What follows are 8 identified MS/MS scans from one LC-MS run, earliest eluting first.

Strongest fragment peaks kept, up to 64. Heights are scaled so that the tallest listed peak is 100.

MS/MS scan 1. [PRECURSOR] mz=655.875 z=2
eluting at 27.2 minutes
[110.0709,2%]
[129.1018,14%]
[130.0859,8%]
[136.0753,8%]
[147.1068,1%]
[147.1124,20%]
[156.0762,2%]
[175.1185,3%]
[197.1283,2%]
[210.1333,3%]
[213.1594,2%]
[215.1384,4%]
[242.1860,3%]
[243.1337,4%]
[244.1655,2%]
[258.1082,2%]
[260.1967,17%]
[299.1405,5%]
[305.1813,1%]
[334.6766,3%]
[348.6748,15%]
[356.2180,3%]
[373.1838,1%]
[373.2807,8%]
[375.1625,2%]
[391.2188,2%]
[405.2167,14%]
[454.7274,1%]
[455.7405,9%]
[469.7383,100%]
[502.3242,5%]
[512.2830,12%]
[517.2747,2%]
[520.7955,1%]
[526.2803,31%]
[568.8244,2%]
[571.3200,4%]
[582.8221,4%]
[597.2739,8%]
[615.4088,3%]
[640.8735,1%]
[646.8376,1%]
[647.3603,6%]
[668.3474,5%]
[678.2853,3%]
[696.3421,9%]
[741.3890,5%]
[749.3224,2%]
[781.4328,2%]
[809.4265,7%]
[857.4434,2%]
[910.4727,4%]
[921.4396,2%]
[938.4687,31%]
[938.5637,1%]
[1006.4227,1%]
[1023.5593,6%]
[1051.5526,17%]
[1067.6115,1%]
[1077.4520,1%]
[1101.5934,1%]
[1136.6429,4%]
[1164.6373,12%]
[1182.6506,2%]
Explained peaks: y1 (147.1124), y2 (260.1967), y3 (373.2807), y4 (502.3242), y5 (615.4088), y8 (938.5637), y9 (1067.6115), b3 (373.1838), b5 (597.2739), b5^2 (299.1405), b6 (696.3421), b6^2 (348.6748), b7 (809.4265), b7^2 (405.2167), b8 (938.4687), b8^2 (469.7383), b9 (1051.5526), b9^2 (526.2803), b10 (1164.6373), b10^2 (582.8221), y1-18 (129.1018), y1-17 (130.0859), y2-18 (242.1860), b8-17 (921.4396), b9-18^2 (517.2747), a6 (668.3474), a7 (781.4328), a8 (910.4727), a9 (1023.5593), a10 (1136.6429), parent-17^2 (647.3603), int. VL (213.1594), int. LE-28 (215.1384), int. LE (243.1337), int. LEI (356.2180), immonium H (110.0709)
Rank 1: SRESHVLEILK (0.99)
PTMs: none
Share of listed intensity explained: 83%
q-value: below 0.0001

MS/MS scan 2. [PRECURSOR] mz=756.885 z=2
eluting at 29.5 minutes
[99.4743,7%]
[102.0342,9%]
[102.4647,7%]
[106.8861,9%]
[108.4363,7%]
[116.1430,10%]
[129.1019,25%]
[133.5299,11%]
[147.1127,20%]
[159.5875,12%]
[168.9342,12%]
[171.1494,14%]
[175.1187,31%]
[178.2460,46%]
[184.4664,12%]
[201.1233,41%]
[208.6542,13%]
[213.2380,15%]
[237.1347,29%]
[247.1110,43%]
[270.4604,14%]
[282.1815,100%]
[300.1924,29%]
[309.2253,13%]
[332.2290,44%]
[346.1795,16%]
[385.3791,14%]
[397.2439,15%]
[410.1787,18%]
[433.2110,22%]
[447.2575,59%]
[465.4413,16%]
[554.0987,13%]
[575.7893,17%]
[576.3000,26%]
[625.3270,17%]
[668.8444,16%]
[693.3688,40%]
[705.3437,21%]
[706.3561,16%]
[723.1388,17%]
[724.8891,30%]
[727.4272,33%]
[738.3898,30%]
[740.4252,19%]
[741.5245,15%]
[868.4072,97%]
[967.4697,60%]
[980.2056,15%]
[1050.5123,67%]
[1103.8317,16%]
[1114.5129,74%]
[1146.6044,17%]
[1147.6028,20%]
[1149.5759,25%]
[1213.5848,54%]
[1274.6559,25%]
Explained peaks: y1 (147.1127), y3 (332.2290), y4 (447.2575), y5 (576.3000), y6 (705.3437), y7 (868.4072), y8 (967.4697), y9 (1114.5129), y10 (1213.5848), b2 (201.1233), b3 (300.1924), y1-18 (129.1019), y9-64 (1050.5123), y10-64 (1149.5759), b3-18 (282.1815), parent-64^2 (724.8891), int. VM[Oxidation] (247.1110), int. VVM[Oxidation] (346.1795), int. M[Oxidation]VY (410.1787), int. SVVM[Oxidation] (433.2110)
Rank 1: LSVVM[Oxidation]VYEEDGKK (0.99)
PTMs: oxidation on M5
Share of listed intensity explained: 57%
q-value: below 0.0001

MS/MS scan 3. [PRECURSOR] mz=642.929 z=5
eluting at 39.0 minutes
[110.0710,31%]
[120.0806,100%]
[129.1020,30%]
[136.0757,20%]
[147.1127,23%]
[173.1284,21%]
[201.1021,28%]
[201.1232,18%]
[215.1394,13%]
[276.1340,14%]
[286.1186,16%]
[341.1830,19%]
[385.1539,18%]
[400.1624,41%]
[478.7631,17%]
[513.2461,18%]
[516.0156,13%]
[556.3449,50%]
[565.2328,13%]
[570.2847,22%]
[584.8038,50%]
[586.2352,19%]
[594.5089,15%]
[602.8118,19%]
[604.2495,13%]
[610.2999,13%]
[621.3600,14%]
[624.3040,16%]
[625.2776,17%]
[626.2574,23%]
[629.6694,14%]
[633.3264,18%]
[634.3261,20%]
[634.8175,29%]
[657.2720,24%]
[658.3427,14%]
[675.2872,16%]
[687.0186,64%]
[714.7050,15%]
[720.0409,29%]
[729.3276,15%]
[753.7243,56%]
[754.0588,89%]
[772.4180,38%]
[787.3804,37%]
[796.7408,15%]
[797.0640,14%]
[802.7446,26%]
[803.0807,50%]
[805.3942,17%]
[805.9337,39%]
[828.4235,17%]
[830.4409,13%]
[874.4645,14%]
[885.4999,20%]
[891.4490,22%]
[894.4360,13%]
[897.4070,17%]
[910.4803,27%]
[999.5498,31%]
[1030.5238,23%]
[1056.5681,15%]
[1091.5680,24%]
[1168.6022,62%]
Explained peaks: y1 (147.1127), y6 (828.4235), y7^2 (478.7631), y9 (1168.6022), y9^2 (584.8038), y13^2 (805.9337), y14^2 (874.4645), y17^3 (687.0186), y18^3 (720.0409), y19^3 (753.7243), y20^3 (802.7446), b7 (805.3942), y1-18 (129.1020), b5-17 (604.2495), b6-17 (675.2872), b7-18 (787.3804), int. PDK (341.1830), immonium H (110.0710), immonium F (120.0806), immonium Y (136.0757), y19^3 13C (754.0588), y20^3 13C (803.0807)
Rank 1: QPFM[Oxidation]TALFTVSSHHPFVVPDKYKDQFK (0.90)
PTMs: oxidation on M4
Share of listed intensity explained: 49%
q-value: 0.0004

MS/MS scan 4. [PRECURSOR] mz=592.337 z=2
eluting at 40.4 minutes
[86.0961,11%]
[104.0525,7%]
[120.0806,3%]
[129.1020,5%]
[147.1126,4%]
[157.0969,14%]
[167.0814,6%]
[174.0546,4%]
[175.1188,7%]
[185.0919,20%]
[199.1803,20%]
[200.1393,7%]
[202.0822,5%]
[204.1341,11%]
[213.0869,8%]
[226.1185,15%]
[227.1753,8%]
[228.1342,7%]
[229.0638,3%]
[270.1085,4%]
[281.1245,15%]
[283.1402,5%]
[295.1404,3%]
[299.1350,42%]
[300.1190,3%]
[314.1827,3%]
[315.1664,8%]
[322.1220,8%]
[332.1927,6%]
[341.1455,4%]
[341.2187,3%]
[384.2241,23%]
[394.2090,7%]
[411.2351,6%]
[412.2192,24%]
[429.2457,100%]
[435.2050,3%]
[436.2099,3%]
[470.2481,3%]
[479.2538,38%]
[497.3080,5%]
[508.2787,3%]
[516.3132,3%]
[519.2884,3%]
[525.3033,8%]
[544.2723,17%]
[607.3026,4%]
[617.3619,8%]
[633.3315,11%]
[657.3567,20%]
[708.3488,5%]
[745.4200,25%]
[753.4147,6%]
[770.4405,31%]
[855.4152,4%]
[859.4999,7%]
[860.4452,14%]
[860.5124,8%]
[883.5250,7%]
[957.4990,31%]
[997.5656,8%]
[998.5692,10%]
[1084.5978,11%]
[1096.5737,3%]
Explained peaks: y1 (175.1188), y4 (516.3132), y5 (617.3619), y7 (745.4200), y8 (860.4452), y9 (957.4990), y9^2 (479.2538), b2 (227.1753), y9-18^2 (470.2481), a2 (199.1803), int. PDG (270.1085), int. PDGA (341.1455), immonium L/I (86.0961)
Rank 1: LLPDGATLLDR (0.99)
PTMs: none
Share of listed intensity explained: 24%
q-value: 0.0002

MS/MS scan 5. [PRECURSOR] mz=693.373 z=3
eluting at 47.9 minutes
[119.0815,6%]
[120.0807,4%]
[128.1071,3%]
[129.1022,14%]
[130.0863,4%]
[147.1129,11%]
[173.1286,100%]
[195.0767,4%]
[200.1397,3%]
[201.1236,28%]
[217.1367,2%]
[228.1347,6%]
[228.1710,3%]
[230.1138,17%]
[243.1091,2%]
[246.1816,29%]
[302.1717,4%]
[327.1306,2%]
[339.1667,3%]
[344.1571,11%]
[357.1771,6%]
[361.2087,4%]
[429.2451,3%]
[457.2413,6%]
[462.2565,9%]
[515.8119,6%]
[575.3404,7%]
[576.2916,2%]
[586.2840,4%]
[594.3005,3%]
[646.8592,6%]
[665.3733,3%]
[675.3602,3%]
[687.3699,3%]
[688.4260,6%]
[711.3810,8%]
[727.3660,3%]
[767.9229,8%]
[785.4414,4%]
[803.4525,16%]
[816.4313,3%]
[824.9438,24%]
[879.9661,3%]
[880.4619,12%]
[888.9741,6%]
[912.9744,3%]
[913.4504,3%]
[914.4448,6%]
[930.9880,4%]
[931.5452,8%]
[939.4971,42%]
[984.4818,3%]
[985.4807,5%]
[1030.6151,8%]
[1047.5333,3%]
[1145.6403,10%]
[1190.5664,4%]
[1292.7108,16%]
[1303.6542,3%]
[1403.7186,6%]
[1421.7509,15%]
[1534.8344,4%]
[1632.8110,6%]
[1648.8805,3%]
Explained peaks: y1 (147.1129), y2 (246.1816), y3 (361.2087), y4 (462.2565), y5 (575.3404), y6 (688.4260), y7 (803.4525), y8 (931.5452), y9 (1030.6151), y9^2 (515.8119), y10 (1145.6403), y11 (1292.7108), y11^2 (646.8592), y12 (1421.7509), y12^2 (711.3810), y13 (1534.8344), y13^2 (767.9229), y14 (1648.8805), y14^2 (824.9438), y15^2 (888.9741), y16^2 (939.4971), b2 (201.1236), b3 (302.1717), y1-18 (129.1022), y1-17 (130.0863), y2-18 (228.1710), y7-18 (785.4414), y14-17^2 (816.4313), y15-18^2 (879.9661), y15-17^2 (880.4619), y16-17^2 (930.9880), a2 (173.1286), parent-18^3 (687.3699), int. NL-28 (200.1397), int. NL (228.1347), int. TQ (230.1138), int. QN (243.1091), int. NLE-18 (339.1667), int. TQN (344.1571), int. NLE (357.1771), int. TQNL (457.2413), immonium F (120.0807)
Rank 1: TVTQNLEFDVKDIITDVK (0.99)
PTMs: none
Share of listed intensity explained: 86%
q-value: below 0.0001

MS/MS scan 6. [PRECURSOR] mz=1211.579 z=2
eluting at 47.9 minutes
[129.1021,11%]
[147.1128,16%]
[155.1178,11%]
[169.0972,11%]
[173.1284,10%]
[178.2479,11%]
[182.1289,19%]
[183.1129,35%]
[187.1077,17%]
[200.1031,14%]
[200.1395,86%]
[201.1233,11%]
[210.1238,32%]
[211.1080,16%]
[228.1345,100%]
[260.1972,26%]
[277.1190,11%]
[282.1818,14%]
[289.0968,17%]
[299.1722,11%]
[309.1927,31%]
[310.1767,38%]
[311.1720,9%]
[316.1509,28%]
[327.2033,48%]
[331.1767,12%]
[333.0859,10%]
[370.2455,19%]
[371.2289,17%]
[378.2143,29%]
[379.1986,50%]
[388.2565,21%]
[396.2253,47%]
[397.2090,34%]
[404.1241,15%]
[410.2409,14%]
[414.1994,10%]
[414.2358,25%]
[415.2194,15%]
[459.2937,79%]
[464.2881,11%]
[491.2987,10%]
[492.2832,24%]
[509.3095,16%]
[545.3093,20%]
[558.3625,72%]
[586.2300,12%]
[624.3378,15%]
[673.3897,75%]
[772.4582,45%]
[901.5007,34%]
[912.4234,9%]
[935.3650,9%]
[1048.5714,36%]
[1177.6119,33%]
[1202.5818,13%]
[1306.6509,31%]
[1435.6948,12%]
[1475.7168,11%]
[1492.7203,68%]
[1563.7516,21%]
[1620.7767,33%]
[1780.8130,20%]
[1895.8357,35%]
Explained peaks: y1 (147.1128), y2 (260.1972), y3 (388.2565), y4 (459.2937), y5 (558.3625), y6 (673.3897), y7 (772.4582), y8 (901.5007), y9 (1048.5714), y10 (1177.6119), y11 (1306.6509), y12 (1435.6948), y13 (1492.7203), y14 (1563.7516), y15 (1620.7767), y16 (1780.8130), y17 (1895.8357), b2 (228.1345), b3 (327.2033), b4 (414.2358), y1-18 (129.1021), y3-18 (370.2455), y3-17 (371.2289), b2-18 (210.1238), b2-17 (211.1080), b3-18 (309.1927), b3-17 (310.1767), b4-18 (396.2253), b4-17 (397.2090), b5-18 (509.3095), b6-18 (624.3378), b9-18 (912.4234), a2 (200.1395), parent-18^2 (1202.5818), int. VS-18 (169.0972), int. SI-28 (173.1284), int. SI-18 (183.1129), int. VS (187.1077), int. AQ (200.1031), int. SI (201.1233), int. EF (277.1190), int. C[Carbamidomethyl]GA (289.0968), int. VAQ (299.1722), int. SID (316.1509), int. DC[Carbamidomethyl]G (333.0859), int. DC[Carbamidomethyl]GA (404.1241), int. DVAQ (414.1994), int. VSID (415.2194)
Rank 1: QVVSIDC[Carbamidomethyl]GAGEEEFEVDVAQLK (0.99)
PTMs: carbamidomethylation on C7
Share of listed intensity explained: 84%
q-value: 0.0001

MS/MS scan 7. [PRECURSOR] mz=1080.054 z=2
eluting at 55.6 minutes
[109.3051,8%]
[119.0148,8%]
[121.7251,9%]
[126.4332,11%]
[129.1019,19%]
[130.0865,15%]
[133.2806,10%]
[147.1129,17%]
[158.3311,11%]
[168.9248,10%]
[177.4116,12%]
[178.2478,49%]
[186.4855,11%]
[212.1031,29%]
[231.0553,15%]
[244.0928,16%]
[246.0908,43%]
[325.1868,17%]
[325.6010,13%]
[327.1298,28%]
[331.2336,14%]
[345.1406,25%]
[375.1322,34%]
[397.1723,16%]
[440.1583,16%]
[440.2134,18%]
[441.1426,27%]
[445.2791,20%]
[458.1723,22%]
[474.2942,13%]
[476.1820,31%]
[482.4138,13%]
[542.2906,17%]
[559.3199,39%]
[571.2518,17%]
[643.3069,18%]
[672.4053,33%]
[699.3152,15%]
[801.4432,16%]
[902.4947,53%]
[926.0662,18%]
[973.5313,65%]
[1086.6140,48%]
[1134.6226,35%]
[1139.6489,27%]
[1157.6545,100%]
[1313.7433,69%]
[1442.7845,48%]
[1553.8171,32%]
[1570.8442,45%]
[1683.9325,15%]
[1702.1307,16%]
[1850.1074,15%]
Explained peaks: y1 (147.1129), y3 (331.2336), y4 (445.2791), y5 (559.3199), y6 (672.4053), y7 (801.4432), y8 (902.4947), y9 (973.5313), y10 (1086.6140), y11 (1157.6545), y13 (1313.7433), y14 (1442.7845), y15 (1570.8442), y16 (1683.9325), b2 (246.0908), b3 (375.1322), b4 (476.1820), y1-18 (129.1019), y1-17 (130.0865), y5-17 (542.2906), y11-18 (1139.6489), y15-17 (1553.8171), b4-18 (458.1723), b5-18 (571.2518), b6-18 (699.3152), int. NE (244.0928), int. NET-18 (327.1298), int. NET (345.1406)
Rank 1: MNETLQEGVALATEINNALK (0.99)
PTMs: none
Share of listed intensity explained: 69%
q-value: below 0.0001

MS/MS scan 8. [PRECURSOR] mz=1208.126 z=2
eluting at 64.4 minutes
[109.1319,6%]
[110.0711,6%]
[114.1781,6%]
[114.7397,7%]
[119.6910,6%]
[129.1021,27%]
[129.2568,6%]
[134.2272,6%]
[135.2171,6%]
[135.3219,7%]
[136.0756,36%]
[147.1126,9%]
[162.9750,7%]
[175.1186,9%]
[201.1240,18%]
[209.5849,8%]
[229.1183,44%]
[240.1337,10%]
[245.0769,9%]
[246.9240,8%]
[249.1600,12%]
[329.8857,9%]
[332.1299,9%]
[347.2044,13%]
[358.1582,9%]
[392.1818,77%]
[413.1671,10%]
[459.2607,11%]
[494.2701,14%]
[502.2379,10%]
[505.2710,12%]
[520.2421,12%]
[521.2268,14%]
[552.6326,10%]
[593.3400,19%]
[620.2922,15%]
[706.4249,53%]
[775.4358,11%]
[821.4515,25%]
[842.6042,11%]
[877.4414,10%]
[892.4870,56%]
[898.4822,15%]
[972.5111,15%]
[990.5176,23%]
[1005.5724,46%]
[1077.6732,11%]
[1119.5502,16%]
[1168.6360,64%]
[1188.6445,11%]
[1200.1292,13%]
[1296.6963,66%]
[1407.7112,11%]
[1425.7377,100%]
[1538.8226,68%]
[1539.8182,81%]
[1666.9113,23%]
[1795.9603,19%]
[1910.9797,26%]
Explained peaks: y1 (175.1186), y3 (347.2044), y4 (494.2701), y5 (593.3400), y6 (706.4249), y7 (821.4515), y8 (892.4870), y9 (1005.5724), y10 (1168.6360), y11 (1296.6963), y12 (1425.7377), y13 (1538.8226), y14 (1666.9113), y15 (1795.9603), y15^2 (898.4822), y16 (1910.9797), b2 (229.1183), b3 (392.1818), b4 (505.2710), b5 (620.2922), b8 (990.5176), b9 (1119.5502), b8-18 (972.5111), a2 (201.1240), int. DE (245.0769), int. IDE (358.1582), int. YIDE (521.2268), immonium Y (136.0756), y13 13C (1539.8182)
Rank 1: EVYIDEKIEQYIADIVFATR (0.99)
PTMs: none
Share of listed intensity explained: 77%
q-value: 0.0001

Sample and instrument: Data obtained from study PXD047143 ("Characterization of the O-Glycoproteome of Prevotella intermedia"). Species: Prevotella intermedia ATCC 25611 = DSM 20706. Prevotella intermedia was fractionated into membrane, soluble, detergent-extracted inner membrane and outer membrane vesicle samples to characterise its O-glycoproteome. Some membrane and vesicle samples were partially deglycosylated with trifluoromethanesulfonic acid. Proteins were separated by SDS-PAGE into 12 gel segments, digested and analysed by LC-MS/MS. Enzyme: trypsin. These spectra were measured on Orbitrap Fusion Lumos.